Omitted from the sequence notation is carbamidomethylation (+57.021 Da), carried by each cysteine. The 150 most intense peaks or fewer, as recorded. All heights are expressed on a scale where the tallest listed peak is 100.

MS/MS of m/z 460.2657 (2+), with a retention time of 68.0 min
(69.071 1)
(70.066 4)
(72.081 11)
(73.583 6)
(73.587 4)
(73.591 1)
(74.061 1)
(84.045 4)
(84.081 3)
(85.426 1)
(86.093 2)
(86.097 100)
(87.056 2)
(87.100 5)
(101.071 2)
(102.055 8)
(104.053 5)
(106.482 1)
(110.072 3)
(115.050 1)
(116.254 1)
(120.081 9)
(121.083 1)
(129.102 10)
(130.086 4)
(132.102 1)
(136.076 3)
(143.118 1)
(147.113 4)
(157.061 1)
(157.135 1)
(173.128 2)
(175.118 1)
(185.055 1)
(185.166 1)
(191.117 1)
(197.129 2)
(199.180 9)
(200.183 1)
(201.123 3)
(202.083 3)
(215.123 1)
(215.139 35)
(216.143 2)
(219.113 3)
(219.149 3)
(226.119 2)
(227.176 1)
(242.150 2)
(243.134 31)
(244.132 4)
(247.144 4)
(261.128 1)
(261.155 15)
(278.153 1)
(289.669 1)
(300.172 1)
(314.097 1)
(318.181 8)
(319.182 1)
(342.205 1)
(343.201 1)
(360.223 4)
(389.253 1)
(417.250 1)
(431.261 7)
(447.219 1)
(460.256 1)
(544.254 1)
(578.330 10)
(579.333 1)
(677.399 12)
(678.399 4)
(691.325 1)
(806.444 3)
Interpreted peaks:
ion	m/z
y1	147.113
y2	261.155
y3	360.223
y4	431.261
y5	578.330
y5++	289.669
y6	677.399
y7	806.444
b2	243.134
b3	342.205
y1-H2O	129.102
y1-NH3	130.086
y2-NH3	244.132
y3-NH3	343.201
a2	215.139
internal FA-CO	191.117
internal FA	219.113
internal VF-CO	219.149
internal VF	247.144
internal VFA	318.181
internal VFAV	417.250
imm. V	72.081
imm. E-H2O	84.045
imm. K-NH3	84.081
imm. L/I	86.097
imm. N	87.056
imm. E	102.055
imm. F	120.081
imm. L/I isotope	87.100
imm. F isotope	121.083
a2 isotope	216.143
internal VFA isotope	319.182
y5 isotope	579.333
y6 isotope	678.399
Leading candidate: LEVFAVNK
Reliability: 99%
Mass error: -0.7 ppm | Share of listed intensity explained: 80% | Bonds covered: 7 of 7 | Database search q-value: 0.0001 | Protein: Uncharacterized protein (NEMVEDRAFT_v1g236748, A7RYG0) | Position in protein: 646-653 | Species: Nematostella vectensis | Residues the ladder does not order: none

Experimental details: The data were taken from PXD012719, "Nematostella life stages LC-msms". Sample species: Nematostella vectensis. The protein sample was treated with trypsin for digestion. Fragment spectra were generated by HCD and measured on Q Exactive.